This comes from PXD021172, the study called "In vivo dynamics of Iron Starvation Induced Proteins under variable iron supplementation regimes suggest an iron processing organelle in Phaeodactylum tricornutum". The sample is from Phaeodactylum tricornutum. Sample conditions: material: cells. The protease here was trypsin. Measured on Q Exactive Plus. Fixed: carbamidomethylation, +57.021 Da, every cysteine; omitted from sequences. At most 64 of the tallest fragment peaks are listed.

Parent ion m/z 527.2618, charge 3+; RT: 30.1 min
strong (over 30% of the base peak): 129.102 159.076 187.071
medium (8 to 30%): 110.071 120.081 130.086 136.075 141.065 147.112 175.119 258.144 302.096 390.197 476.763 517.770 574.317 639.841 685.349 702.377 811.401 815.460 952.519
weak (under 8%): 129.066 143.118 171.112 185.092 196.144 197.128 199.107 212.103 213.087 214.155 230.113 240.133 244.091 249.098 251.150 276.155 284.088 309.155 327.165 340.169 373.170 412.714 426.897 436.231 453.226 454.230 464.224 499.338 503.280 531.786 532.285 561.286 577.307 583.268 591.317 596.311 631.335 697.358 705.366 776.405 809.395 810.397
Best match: DADPTQHLQALNEK - firm, 99%
Chemical formula: C66H106N20O25
Mass error: -0.1 ppm
Share of listed intensity explained: 73%
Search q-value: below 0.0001
Organism: Phaeodactylum tricornutum
Neutral mass: 1578.764 Da
Residues whose order the peaks leave open: D1-A2, T5-Q6
Labelled peaks: H immonium 110.071, y1-H2O 129.102, y1-NH3 130.086, y1 147.112, a2 159.076, internal PT-CO 171.112, internal DP-CO 185.092, b2 187.071, internal PT 199.107, internal TQ-H2O 212.103, internal DP 213.087, internal TQ 230.113, internal NE 244.091, internal HL 251.150, y2-H2O 258.144, y2 276.155, b3-H2O 284.088, b3 302.096, internal PTQ-H2O 309.155, internal PTQ 327.165, y3-NH3 373.170, y3 390.197, y11+++ 426.897, internal PTQH 464.224, y8++ 476.763, y4 503.280, y9-H2O++ 531.786, y9-H2O++ isotope 532.285, y5 574.317, internal PTQHL 577.307, y10++ 591.317, y11-NH3++ 631.335, y11++ 639.841, y6-NH3 685.349, y12++ 697.358, y6 702.377, internal PTQHLQ 705.366, y7 815.460, y8 952.519